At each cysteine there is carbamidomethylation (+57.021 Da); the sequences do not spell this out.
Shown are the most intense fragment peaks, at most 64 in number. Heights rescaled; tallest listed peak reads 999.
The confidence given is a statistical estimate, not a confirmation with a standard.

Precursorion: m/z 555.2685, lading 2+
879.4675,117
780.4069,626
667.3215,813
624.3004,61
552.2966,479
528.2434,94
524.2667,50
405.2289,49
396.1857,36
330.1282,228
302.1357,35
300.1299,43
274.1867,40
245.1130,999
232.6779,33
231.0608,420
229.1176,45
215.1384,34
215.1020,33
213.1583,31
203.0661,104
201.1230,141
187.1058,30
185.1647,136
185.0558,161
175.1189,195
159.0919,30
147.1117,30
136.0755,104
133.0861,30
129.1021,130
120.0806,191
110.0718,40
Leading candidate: DDVIDFMVR
P(correct): 99%
Chemical formula: C48H76N12O16S
Monoisotopic mass: 1108.5223 Da
Mass error: +0.1 ppm
Bonds covered: 7 of 8
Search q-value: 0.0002
Precursor neutral mass: 1108.522 Da
Residues the ladder does not order: none
Assigned peaks: 667.3215: y5; 780.4069: y6; 552.2966: y4; 231.0608: b2; 330.1282: b3; 175.1189: y1; 120.0806: F immonium; 201.1230: ID-CO internal; 185.1647: VI-CO internal; 879.4675: y7; 203.0661: a2; 405.2289: y3; 229.1176: ID internal; 274.1867: y2; 302.1357: a3; 215.1020: DV internal; 213.1583: VI internal; 187.1058: DV-CO internal

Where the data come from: Protease for the digest: trypsin. The spectra come from Q Exactive HF, and fragmentation was by HCD.